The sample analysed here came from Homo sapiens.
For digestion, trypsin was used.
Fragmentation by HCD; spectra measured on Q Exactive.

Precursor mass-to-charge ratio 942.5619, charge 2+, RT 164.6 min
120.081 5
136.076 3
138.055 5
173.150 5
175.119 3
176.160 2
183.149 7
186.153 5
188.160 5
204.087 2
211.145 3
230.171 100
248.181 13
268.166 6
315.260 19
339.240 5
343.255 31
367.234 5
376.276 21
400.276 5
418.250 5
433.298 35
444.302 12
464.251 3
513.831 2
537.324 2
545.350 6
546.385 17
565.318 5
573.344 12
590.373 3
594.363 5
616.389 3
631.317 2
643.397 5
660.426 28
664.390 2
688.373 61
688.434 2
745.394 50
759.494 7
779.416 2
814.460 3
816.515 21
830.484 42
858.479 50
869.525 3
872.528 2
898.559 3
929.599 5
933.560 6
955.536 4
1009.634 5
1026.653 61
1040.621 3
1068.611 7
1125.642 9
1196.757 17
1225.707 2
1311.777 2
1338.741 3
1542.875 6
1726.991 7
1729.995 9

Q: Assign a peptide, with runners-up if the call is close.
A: [TMT6plex]-LTEDGLPLGVNLGK[TMT6plex], probability 99%

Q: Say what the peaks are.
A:
- y1 +K[TMT6plex], 376.276
- y2 +G, 433.298
- y3 +L, 546.385
- y4 +N, 660.426
- y5 +V, 759.494
- y6 +G, 816.515
- y7 +L, 929.599
- y8 +P, 1026.653
- y8 2+, 513.831
- y10 +GL, 1196.757
- y11 +D, 1311.777
- b1 +[TMT6plex]-L, 343.255
- b2 +T, 444.302
- b3 +E, 573.344
- b4 +D, 688.373
- b5 +G, 745.394
- b6 +L, 858.479
- b7 +P, 955.536
- b8 +L, 1068.611
- b9 +G, 1125.642
- b11 +VN, 1338.741
- y4-NH3, 643.397
- y8-NH3, 1009.634
- y10-NH3 2+, 590.373
- a1, 315.260
- a3, 545.350
- a6, 830.484
- a8, 1040.621
- p-H2O 2+, 933.560
- int LP-CO, 183.149
- int LP, 211.145
- int GLP, 268.166
- int PLGV, 367.234
- int PLGVNL, 594.363
- intact tag, 230.171

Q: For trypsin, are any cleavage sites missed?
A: No, none.

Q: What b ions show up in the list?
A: b1, b2, b3, b4, b5, b6, b7, b8, b9 and b11.

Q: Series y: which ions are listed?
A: y1, y2, y3, y4, y5, y6, y7, y8, y10 and y11.